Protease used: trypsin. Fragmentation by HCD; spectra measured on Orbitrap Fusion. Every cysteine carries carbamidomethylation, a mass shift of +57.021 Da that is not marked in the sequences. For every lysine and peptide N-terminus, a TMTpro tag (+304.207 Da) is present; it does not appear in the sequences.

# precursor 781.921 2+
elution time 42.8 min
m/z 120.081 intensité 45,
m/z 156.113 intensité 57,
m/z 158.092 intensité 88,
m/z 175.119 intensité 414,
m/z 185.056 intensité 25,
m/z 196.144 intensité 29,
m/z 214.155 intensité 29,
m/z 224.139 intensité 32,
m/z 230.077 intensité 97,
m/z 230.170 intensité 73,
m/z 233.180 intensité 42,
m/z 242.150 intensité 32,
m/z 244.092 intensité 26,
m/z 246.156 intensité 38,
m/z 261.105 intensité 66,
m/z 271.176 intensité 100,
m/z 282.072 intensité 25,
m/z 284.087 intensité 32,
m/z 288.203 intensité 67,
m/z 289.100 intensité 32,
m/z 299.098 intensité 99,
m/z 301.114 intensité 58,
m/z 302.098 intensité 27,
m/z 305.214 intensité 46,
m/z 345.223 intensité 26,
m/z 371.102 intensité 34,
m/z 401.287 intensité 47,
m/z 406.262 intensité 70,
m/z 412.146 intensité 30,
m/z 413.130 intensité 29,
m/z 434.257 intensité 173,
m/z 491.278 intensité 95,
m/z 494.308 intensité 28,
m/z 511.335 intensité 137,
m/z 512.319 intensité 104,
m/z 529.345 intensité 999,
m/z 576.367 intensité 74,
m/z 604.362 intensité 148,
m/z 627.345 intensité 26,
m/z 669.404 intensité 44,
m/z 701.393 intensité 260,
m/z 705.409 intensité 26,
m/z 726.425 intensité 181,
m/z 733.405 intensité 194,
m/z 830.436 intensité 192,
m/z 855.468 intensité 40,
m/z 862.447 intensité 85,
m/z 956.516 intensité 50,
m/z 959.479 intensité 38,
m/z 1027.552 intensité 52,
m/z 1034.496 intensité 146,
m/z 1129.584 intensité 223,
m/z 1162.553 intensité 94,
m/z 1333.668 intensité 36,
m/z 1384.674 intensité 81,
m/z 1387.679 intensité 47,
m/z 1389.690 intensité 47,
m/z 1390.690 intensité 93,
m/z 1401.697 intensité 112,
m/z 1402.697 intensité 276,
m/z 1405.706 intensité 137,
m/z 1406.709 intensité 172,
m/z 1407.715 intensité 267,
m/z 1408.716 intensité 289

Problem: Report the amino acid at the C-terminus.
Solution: R, arginine.

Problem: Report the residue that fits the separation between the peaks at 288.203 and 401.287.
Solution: gap=113.084; residue=leucine or isoleucine (L/I); residue mass=113.084

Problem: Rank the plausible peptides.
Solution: EGLEEGDQILR (confident, 99%)

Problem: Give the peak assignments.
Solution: 158.092 (y(1)-17), 175.119 (y(1)), 214.155 (int QI-28), 242.150 (int QI), 244.092 (int DQ), 271.176 (y(2)-17), 284.087 (int EGD-18), 288.203 (y(2)), 301.114 (int GDQ), 302.098 (int EGD), 305.214 (tag ion), 401.287 (y(3)), 406.262 (a(1)), 434.257 (b(1)), 491.278 (b(2)), 511.335 (y(4)-18), 512.319 (y(4)-17), 529.345 (y(4)), 576.367 (a(3)), 604.362 (b(3)), 627.345 (y(5)-17), 701.393 (y(6)), 705.409 (a(4)), 733.405 (b(4)), 830.436 (y(7)), 862.447 (b(5)), 959.479 (y(8)), 1034.496 (b(7)), 1129.584 (y(10)), 1162.553 (b(8))

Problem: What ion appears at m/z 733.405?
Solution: The signal at m/z 733.405 corresponds to b(4), namely the first 4 residues (EGLE), charge 1+.

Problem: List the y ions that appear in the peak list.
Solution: y1, y2, y3, y4, y6, y7, y8 and y10.

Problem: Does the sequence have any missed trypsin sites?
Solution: No.